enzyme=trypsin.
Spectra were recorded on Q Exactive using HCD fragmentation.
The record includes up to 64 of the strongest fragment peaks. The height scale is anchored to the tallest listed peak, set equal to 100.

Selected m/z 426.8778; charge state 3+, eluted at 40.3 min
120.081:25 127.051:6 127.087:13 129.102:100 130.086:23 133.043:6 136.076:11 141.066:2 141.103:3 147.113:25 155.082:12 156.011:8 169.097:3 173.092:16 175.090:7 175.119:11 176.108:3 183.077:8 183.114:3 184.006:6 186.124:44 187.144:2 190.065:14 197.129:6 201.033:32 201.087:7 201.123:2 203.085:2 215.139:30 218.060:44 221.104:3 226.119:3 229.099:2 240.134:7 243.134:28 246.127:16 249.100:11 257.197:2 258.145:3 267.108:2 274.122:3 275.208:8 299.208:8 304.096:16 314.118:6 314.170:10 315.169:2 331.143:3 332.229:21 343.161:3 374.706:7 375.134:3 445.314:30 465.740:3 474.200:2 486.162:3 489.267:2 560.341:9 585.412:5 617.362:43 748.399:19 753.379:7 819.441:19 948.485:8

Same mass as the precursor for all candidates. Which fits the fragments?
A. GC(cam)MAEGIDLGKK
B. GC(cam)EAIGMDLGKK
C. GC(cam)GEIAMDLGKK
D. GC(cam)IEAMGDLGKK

D fits best. b and y ions that find a matching peak: 6 for A, 8 for B, 6 for C and 12 for D.

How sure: 0.99
Peak labels: y1-H2O = 129.10 | b2 = 218.06 | y6 = 617.36 | y4 = 445.31 | y1 = 147.11 | y1-NH3 = 130.09 | y3 = 332.23 | y8 = 819.44 | y7 = 748.40 | MGD internal = 304.10 | a2 = 190.07 | IEA internal = 314.17 | y5 = 560.34 | y9 = 948.49 | y2 = 275.21 | LGK internal = 299.21 | y7^2 = 374.71 | imm C(cam) = 133.04 | AMGD internal = 375.13 | y9-H2O^2 = 465.74 | GDLG internal = 343.16 | b3 = 331.14 | y2-H2O = 257.20 | C(cam)IEA internal = 474.20